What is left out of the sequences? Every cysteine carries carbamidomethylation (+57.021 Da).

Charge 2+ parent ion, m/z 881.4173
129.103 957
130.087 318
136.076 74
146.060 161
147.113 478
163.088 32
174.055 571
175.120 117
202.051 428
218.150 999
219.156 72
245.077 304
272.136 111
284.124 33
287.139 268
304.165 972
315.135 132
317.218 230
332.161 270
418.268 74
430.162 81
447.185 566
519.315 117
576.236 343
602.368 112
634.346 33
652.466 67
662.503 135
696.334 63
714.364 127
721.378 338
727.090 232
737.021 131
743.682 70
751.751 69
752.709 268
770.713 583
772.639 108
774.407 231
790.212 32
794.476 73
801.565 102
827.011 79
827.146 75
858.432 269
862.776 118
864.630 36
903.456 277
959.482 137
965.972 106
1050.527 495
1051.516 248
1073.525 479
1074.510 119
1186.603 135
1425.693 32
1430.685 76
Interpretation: W[+31.9898]LDELNTHSDTTVAK
Estimated confidence: probable, 90%
Modified residues: dioxidation on W1 | Monoisotopic mass: 1760.8217 Da | Explained intensity: 54% | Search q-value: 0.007 | From protein: Ras-related protein RABA5c (RABA5C, P28187) | Observed mass: 1760.820 Da | Residues the ladder does not order: W1-L2
Identified fragments:
129.103 957 y1-H2O+
130.087 318 y1-NH3+
136.076 74 unknown
146.060 161 unknown
147.113 478 y1+
163.088 32 unknown
174.055 571 unknown
175.120 117 unknown
202.051 428 unknown
218.150 999 y2+
219.156 72 y2+ iso1
245.077 304 internal DE
272.136 111 unknown
284.124 33 unknown
287.139 268 unknown
304.165 972 a2+
315.135 132 unknown
317.218 230 y3+
332.161 270 b2+
418.268 74 y4+
430.162 81 unknown
447.185 566 b3+
519.315 117 y5+
576.236 343 b4+
602.368 112 unknown
634.346 33 y6+
652.466 67 unknown
662.503 135 unknown
696.334 63 unknown
714.364 127 unknown
721.378 338 y7+
727.090 232 unknown
737.021 131 unknown
743.682 70 unknown
751.751 69 unknown
752.709 268 unknown
770.713 583 unknown
772.639 108 unknown
774.407 231 unknown
790.212 32 unknown
794.476 73 unknown
801.565 102 unknown
827.011 79 unknown
827.146 75 unknown
858.432 269 y8+
862.776 118 unknown
864.630 36 unknown
903.456 277 unknown
959.482 137 y9+
965.972 106 unknown
1050.527 495 unknown
1051.516 248 unknown
1073.525 479 y10+
1074.510 119 unknown
1186.603 135 y11+
1425.693 32 unknown
1430.685 76 y13+

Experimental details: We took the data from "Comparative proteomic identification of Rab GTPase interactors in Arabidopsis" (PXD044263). The biological material was derived from Arabidopsis thaliana. Recorded for this sample: strain: Col-0; material: roots; treatment: naphthyl acetic acid; dose: 5 µM; time: 3 days after treatment (17 days growth); medium: 0.3x Murashige and Skoog, 1% sucrose, liquid; extract: anti-GFP co-immunoprecipitation of crosslinked microsomes. Digested with trypsin. Data acquired on Q Exactive.